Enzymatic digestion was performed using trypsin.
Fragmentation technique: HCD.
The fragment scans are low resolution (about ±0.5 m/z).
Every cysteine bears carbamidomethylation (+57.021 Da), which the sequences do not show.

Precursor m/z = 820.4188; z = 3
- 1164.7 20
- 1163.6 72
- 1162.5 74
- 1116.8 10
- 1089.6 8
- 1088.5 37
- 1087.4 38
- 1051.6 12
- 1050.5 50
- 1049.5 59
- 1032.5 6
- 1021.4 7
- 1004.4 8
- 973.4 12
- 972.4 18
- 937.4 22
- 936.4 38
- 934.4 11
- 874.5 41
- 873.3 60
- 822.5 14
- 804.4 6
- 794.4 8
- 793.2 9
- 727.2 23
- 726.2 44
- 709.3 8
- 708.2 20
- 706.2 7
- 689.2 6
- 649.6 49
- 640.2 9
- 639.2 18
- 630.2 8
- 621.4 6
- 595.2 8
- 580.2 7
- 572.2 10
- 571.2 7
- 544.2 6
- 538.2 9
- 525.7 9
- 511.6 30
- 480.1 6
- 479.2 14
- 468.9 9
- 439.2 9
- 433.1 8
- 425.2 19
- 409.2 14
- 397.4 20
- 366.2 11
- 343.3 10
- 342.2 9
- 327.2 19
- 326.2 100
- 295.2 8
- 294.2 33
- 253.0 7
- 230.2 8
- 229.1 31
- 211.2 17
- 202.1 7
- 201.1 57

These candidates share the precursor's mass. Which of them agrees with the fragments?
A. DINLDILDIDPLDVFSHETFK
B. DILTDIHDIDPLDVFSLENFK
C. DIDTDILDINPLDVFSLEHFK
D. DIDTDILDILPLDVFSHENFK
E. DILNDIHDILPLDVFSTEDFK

Best fit: E
Compare the matched b and y ions: 5 for A, 3 for B, 2 for C, 2 for D and 21 for E.

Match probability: 99%
Assignments: 294.2 (y2) | 409.2 (y3) | 538.2 (y4) | 639.2 (y5) | 726.2 (y6) | 873.3 (y7) | 972.4 (y8) | 1087.4 (y9) | 544.2 (y9++) | 649.6 (y11++) | 229.1 (b2) | 342.2 (b3) | 571.2 (b5) | 936.4 (b8) | 468.9 (b8++) | 1049.5 (b9) | 525.7 (b9++) | 1162.5 (b10) | 630.2 (b11++) | 708.2 (y6-H2O) | 439.2 (b4-NH3) | 804.4 (b7-NH3) | 1032.5 (b9-NH3) | 201.1 (a2) | 640.2 (y5 13C) | 727.2 (y6 13C) | 874.5 (y7 13C) | 937.4 (b8 13C) | 973.4 (y8 13C) | 1050.5 (b9 13C)